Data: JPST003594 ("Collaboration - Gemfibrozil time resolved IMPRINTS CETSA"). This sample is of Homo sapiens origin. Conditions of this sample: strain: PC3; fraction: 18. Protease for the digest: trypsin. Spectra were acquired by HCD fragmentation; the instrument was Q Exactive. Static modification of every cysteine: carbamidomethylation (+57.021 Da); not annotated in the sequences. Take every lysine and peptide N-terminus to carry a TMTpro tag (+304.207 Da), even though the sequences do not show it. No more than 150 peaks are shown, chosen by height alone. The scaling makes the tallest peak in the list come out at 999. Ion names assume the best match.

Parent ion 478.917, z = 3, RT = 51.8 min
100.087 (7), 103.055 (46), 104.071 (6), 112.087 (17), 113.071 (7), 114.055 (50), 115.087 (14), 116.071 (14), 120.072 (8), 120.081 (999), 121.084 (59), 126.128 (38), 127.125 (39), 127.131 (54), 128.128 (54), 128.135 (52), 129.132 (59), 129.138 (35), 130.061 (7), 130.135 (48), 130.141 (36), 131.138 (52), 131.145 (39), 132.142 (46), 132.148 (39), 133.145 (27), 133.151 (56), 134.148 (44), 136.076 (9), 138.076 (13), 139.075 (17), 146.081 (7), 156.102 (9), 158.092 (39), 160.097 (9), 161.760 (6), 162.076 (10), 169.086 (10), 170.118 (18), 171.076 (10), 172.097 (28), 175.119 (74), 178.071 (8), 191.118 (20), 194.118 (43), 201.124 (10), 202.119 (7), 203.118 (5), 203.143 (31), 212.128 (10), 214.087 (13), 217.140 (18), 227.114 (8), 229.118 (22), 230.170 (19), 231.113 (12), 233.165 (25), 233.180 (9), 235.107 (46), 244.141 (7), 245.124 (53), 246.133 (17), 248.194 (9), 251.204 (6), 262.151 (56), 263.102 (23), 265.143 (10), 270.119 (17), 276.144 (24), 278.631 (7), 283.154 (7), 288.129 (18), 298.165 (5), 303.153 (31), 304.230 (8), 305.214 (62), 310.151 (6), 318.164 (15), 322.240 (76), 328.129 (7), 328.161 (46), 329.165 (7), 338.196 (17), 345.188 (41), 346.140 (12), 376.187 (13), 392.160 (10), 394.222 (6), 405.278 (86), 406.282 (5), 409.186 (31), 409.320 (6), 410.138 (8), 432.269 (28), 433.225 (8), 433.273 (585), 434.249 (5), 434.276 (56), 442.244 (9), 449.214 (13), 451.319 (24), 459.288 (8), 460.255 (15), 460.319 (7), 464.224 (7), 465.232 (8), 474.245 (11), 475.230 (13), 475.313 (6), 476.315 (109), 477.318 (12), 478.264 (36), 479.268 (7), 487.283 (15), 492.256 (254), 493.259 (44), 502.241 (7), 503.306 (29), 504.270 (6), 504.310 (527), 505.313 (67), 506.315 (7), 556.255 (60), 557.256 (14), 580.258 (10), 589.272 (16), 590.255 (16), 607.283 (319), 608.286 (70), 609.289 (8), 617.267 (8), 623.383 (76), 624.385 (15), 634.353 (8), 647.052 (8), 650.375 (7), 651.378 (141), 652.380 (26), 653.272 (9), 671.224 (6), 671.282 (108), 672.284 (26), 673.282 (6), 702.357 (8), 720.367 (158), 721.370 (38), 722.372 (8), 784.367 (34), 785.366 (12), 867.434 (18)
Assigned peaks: y1+ 175.119 | y2+ 262.151 | y3+ 409.186 | y4+ 556.255 | y4++ 278.631 | y5+ 671.282 | y6+ 784.367 | b1+ 433.273 | b2+ 504.310 | b3+ 651.378 | y1-NH3+ 158.092 | y2-H2O+ 244.141 | y2-NH3+ 245.124 | y3-CH4SO+ 345.188 | y3-NH3+ 392.160 | y4-CH4SO+ 492.256 | y4-NH3++ 270.119 | y5-CH4SO+ 607.283 | y5-H2O+ 653.272 | y6-CH4SO+ 720.367 | y7-CH4SO+ 867.434 | b2-NH3+ 487.283 | b3-NH3+ 634.353 | a1+ 405.278 | a2+ 476.315 | a3+ 623.383 | int(ID-CO) 201.124 | int(ID) 229.118 | int(DF-CO) 235.107 | int(DF) 263.102 | int(FID) 376.187 | int(DFM(+15.99)) 410.138 | imm. R-NH3 112.087 | imm. F 120.081 | tag ion 305.214 | tag reporter 126.128 | tag reporter 127.125 | tag reporter 127.131 | tag reporter 128.128 | tag reporter 128.135 | tag reporter 129.132 | tag reporter 129.138 | tag reporter 130.135 | tag reporter 130.141 | tag reporter 131.138 | tag reporter 131.145 | tag reporter 132.142 | tag reporter 132.148 | tag reporter 133.145 | tag reporter 133.151 | tag reporter 134.148 | imm. F M+1 121.084 | a1+ M+1 406.282 | b1+ M+1 434.276 | a2+ M+1 477.318 | y4-CH4SO+ M+1 493.259 | b2+ M+1 505.313 | b2+ M+2 506.315 | y4+ M+1 557.256 | y5-CH4SO+ M+1 608.286 | y5-CH4SO+ M+2 609.289 | a3+ M+1 624.385 | b3+ M+1 652.380 | y5+ M+1 672.284 | y5+ M+2 673.282 | y6-CH4SO+ M+1 721.370 | y6-CH4SO+ M+2 722.372 | y6+ M+1 785.366
Top candidate: QAFIDFM(+15.99)SR - 0.99
Modifications: oxidation on M7
Calculated monoisotopic mass: 1433.7298 Da
Bond coverage: 8 of 8
Termini: one end was not made by the enzyme
Order taken from the database: none